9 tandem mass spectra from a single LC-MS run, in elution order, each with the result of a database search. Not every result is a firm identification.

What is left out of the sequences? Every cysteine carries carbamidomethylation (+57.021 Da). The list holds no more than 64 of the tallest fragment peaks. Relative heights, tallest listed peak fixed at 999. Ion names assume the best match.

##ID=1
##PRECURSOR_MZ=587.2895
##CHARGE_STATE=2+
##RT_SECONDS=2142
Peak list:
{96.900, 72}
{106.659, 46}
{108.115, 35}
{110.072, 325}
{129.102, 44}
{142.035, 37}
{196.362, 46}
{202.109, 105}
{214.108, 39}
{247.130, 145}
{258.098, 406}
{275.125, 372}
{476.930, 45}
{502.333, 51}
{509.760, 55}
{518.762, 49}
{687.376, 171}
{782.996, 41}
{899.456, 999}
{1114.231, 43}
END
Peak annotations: 687.376 = y6 | 899.456 = y8 | 518.762 = y9²⁺ | 275.125 = b2 | 509.760 = y9-H2O²⁺ | 247.130 = a2 | 110.072 = H immonium
Proposed peptide: HHPDLEAQAR - 90%
Modified residues: none
Precursor error: -3.6 ppm

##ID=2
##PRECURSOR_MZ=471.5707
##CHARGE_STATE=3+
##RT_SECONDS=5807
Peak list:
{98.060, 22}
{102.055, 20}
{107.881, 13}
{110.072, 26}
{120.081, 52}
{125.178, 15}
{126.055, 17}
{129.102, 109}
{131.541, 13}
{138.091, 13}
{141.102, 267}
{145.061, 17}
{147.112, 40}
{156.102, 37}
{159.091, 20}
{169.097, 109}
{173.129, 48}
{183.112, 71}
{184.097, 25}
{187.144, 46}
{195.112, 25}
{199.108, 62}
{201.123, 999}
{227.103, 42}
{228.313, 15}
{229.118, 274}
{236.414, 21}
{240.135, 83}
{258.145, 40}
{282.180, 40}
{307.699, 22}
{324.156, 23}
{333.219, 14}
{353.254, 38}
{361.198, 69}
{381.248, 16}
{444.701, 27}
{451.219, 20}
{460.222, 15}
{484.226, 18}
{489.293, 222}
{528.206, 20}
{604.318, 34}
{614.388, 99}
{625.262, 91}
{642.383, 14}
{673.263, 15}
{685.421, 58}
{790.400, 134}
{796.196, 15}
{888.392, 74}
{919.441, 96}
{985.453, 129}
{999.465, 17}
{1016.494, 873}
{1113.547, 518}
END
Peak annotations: 147.112 = y1 | 199.108 = y3²⁺ | 888.392 = y7 | 444.701 = y7²⁺ | 985.453 = y8 | 1016.494 = b9 | 129.102 = y1-H2O | 484.226 = y8-H2O²⁺ | 999.465 = b9-NH3
Proposed peptide: LVNTPYVDNSYK - 50%; alternatively none of these - 50%

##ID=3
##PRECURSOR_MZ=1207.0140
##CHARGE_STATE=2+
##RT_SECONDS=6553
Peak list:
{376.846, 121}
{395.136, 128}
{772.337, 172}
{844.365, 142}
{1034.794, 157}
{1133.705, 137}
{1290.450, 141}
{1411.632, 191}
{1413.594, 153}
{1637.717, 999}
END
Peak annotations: 772.337 = y7 | 1411.632 = y14 | 1637.717 = y16 | 395.136 = internal SFC
Proposed peptide: FSFCFSPEPEAEAAAGPGPCER - 60%; alternatively none of these - 40%

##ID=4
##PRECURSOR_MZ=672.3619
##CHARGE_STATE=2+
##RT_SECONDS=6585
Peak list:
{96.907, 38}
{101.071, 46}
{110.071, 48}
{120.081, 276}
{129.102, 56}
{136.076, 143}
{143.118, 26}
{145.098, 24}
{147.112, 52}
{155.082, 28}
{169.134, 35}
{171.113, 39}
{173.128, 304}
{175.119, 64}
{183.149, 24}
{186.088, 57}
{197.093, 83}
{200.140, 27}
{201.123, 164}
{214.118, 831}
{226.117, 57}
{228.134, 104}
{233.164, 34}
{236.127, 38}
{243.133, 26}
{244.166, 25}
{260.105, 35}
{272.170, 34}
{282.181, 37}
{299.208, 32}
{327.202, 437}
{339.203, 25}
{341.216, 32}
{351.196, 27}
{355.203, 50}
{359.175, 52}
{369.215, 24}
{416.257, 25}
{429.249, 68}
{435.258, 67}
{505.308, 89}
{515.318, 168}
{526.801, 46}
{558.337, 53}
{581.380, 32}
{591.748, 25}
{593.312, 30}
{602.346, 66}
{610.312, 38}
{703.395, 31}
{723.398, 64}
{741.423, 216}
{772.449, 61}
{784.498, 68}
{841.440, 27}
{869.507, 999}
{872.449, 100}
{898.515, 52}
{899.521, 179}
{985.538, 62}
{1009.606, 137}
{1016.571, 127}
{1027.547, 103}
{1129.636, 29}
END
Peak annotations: 175.119 = y1 | 416.257 = y3 | 741.423 = y6 | 872.449 = y7 | 985.538 = y8 | 171.113 = b2 | 228.134 = b3 | 359.175 = b4 | 143.118 = a2 | 200.140 = a3 | 101.071 = Q immonium
Proposed peptide: VAGMLMPLDQLR - 90%
Modified residues: none
Precursor error: -0.6 ppm
Likely also present: VNLFPGLSPSALK [z=2] - 147.112 = y1 | 214.118 = b2 | 327.202 = b3 | 515.318 = y5 | 602.346 = y6 | 869.507 = y9 | 1016.571 = y10

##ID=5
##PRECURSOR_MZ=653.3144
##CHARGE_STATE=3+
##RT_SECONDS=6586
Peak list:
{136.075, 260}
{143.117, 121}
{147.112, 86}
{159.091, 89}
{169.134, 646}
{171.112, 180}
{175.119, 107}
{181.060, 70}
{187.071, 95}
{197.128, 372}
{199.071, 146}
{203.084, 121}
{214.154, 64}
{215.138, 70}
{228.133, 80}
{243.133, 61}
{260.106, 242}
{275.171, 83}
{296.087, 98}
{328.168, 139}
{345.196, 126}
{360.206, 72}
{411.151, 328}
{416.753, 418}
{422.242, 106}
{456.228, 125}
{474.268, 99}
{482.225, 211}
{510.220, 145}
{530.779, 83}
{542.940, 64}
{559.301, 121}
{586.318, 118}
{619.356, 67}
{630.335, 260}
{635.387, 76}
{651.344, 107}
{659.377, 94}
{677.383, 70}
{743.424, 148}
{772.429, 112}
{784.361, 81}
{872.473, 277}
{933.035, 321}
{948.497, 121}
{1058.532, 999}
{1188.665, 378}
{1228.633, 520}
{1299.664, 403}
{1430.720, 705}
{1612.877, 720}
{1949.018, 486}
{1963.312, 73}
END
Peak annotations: 147.112 = y1 | 275.171 = y2 | 422.242 = y3 | 559.301 = y4 | 630.335 = y5 | 743.424 = y6 | 872.473 = y7 | 1058.532 = y9 | 586.318 = y10²⁺ | 1228.633 = y11 | 1299.664 = y12 | 1430.720 = y13 | 199.071 = b2-H2O | 411.151 = b4-H2O | 510.220 = b5-H2O | 228.133 = internal GIG | 260.106 = internal MAG | 328.168 = internal PVM | 456.228 = internal PVMAG
Proposed peptide: ESDPVMAGIGEEIAHFQK - 99%
Modified residues: none
Precursor error: -1.9 ppm

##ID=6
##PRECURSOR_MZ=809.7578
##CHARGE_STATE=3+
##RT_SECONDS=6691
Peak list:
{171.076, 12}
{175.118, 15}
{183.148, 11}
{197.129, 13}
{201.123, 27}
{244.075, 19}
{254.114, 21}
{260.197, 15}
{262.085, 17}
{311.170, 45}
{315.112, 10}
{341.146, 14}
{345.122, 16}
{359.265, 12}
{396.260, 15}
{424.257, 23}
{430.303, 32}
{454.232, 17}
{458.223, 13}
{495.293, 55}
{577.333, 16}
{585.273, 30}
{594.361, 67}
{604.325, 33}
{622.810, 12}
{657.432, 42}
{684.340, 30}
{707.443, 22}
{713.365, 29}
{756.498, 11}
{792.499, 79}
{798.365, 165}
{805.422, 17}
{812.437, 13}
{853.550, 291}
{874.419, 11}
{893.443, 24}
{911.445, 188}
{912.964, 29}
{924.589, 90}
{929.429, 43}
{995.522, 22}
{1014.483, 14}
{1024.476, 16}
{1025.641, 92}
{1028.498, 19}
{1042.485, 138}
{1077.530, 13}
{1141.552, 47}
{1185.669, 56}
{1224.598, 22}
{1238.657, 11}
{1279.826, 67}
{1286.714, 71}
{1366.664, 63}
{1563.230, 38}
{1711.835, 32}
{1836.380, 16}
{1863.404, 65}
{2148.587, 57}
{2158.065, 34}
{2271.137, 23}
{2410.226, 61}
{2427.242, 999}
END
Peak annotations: 260.197 = y2 | 359.265 = y3 | 430.303 = y4 | 657.432 = y6 | 756.498 = y7 | 853.550 = y8 | 924.589 = y9 | 1025.641 = y10 | 1185.669 = y11 | 1286.714 = y12 | 458.223 = b4 | 798.365 = b7 | 911.445 = b8 | 1042.485 = b9 | 1141.552 = b10 | 893.443 = b8-H2O | 1024.476 = b9-H2O | 1224.598 = b11-H2O | 311.170 = internal PVN | 341.146 = internal PQD | 424.257 = internal PVNI | 454.232 = internal PQDL | 495.293 = internal PVNIA | 585.273 = internal PQDLM | 594.361 = internal PVNIAV | 684.340 = internal PQDLMV
Proposed peptide: (ac)-ASEKPQDLMVTCTAPVNIAVIK - 99%
Modified residues: acetylation on the N-terminus
Precursor error: -1.4 ppm

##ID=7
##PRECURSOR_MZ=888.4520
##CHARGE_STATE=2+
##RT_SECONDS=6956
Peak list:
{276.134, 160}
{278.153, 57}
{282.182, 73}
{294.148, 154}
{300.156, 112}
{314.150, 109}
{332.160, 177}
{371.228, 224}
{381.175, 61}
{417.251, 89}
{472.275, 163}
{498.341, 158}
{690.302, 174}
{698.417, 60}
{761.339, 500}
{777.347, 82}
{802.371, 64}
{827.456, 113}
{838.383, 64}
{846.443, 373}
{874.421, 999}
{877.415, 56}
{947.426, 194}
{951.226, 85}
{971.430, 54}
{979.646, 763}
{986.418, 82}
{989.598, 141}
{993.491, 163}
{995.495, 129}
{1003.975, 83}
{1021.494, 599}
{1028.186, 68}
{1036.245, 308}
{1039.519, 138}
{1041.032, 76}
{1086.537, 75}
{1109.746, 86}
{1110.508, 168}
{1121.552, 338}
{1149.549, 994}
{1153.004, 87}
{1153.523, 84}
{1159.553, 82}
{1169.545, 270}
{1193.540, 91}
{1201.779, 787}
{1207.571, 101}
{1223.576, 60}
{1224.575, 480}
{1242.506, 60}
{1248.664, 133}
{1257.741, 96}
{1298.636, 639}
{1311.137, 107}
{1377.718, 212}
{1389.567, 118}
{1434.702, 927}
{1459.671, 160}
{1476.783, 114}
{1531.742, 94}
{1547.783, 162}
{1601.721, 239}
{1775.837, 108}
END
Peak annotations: 995.495 = y8 | 1224.575 = y10 | 1434.702 = y12 | 1547.783 = y13
Proposed peptide: LDLPINDCSNNLLFK - 90%
Modified residues: only the fixed ones
Precursor error: -1.6 ppm
Likely also present: FRCPEALFQPSFLGMESCGIHETTFNSIM(ox)K [z=4] - 294.148 = y2 | 690.302 = b5 | 761.339 = b6 | 874.421 = b7 | 1021.494 = b8 | 1149.549 = b9 | 1223.576 = y10

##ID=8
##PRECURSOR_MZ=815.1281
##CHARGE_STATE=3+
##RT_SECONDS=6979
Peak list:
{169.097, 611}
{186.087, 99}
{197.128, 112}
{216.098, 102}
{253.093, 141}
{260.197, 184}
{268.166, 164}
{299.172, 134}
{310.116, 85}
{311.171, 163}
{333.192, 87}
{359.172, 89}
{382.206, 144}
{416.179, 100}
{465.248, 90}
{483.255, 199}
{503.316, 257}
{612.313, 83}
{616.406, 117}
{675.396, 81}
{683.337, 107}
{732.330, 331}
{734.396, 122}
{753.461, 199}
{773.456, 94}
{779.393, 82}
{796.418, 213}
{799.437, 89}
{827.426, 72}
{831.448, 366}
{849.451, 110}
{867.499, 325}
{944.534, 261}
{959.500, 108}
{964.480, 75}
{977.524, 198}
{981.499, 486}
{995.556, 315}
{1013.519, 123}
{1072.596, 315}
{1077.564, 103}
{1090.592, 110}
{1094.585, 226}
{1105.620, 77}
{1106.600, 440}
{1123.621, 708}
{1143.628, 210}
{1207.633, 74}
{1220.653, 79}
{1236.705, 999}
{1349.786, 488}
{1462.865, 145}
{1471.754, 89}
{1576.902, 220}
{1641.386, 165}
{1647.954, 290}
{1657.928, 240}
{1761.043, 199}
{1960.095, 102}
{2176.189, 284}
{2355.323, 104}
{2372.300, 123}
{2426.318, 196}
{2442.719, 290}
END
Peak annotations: 260.197 = y2 | 503.316 = y5 | 616.406 = y6 | 753.461 = y7 | 867.499 = y8 | 995.556 = y9 | 1123.621 = y10 | 1236.705 = y11 | 1349.786 = y12 | 675.396 = y12²⁺ | 1462.865 = y13 | 1576.902 = y14 | 1647.954 = y15 | 1761.043 = y16 | 2176.189 = y20 | 2372.300 = y22 | 169.097 = b2 | 268.166 = b3 | 382.206 = b4 | 483.255 = b5 | 683.337 = b7 | 796.418 = b8 | 981.499 = b10 | 1094.585 = b11 | 1105.620 = y10-H2O | 1106.600 = y10-NH3 | 2355.323 = y22-NH3 | 465.248 = b5-H2O | 779.393 = b8-NH3 | 849.451 = b9-H2O | 964.480 = b10-NH3 | 1077.564 = b11-NH3 | 186.087 = internal AN | 197.128 = internal PV | 216.098 = internal NT | 299.172 = internal LAN | 311.171 = internal PVN | 416.179 = internal NTAE
Proposed peptide: APVNTAELANLLIQQNHIGSVIK - 99%
Modified residues: none
Precursor error: +1.2 ppm
Likely also present: SVLDAAQIVGLNCLR [z=2] - 831.448 = y7 | 944.534 = y8 | 1072.596 = y9 | 1143.628 = y10

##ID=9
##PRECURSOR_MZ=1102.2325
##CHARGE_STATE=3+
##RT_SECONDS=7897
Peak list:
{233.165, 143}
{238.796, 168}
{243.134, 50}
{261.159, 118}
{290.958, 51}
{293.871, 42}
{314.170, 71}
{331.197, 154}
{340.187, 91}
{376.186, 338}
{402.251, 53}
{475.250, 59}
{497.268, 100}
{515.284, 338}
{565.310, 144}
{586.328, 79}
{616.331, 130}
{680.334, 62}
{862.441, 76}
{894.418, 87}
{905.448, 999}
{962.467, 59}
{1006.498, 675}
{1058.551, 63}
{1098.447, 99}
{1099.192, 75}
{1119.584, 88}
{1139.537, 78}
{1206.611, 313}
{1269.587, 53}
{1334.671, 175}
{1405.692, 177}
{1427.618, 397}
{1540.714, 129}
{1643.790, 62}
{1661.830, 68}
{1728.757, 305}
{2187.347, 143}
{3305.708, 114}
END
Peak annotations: 402.251 = y3 | 565.310 = y4 | 680.334 = y5 | 905.448 = y7 | 1006.498 = y8 | 1119.584 = y9 | 1206.611 = y10 | 1334.671 = y11 | 1405.692 = y12 | 1661.830 = y14 | 243.134 = b2 | 314.170 = b3 | 862.441 = b8 | 1058.551 = b10 | 1643.790 = y14-H2O | 340.187 = internal PLE | 586.328 = internal PLEFV
Proposed peptide: LEAFTQATPVPLEFVQQAQSLTPQDYNLR - 99%
Modified residues: none
Precursor error: -0.6 ppm
Likely also present: FIDVSTLCEMLDYTPSPSK [z=2] - 261.159 = b2 | 331.197 = y3 | 376.186 = b3 | 515.284 = y5 | 616.331 = y6 | 894.418 = y8 | 1427.618 = y12

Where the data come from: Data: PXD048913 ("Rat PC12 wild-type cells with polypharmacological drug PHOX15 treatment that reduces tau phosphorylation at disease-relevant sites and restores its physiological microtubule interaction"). Sample species: Rattus norvegicus. Proteins were proteolysed with trypsin. Run on Q Exactive.